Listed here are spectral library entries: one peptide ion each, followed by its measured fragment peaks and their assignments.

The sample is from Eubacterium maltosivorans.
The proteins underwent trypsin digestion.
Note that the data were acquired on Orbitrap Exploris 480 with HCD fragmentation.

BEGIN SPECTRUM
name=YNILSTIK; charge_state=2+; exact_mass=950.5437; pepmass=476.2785
         #   m/z (Th)     Height annotation
===========================================
         1    136.076       1000     imm(Y)
         2    561.360        388         y5
         3    278.113        383         b2
         4    674.444        371         y6
         5    788.485        272         y7
         6    448.274        241         y4
         7    233.092        212
         8    346.177        168
         9    147.113        160         y1
        10    771.461         90     y7-NH3
        11    361.243         78         y3
        12    129.102         75     y1-H2O
        13    562.355         75
        14    789.501         75
        15    250.118         69         a2
        16    130.066         59
        17    260.196         57         y2
        18    136.089         56
        19    397.242         55
        20    244.164         54
        21    131.000         53
        22    199.178         53
        23    391.202         50         b3
        24    176.916         49
        25    138.188         49
        26    130.087         48     y1-NH3
        27    460.261         48
        28    261.087         47     b2-NH3
        29    218.786         44
        30    147.044         43
        31    254.496         43
        32    190.516         39
END SPECTRUM
Estimated probability: 99%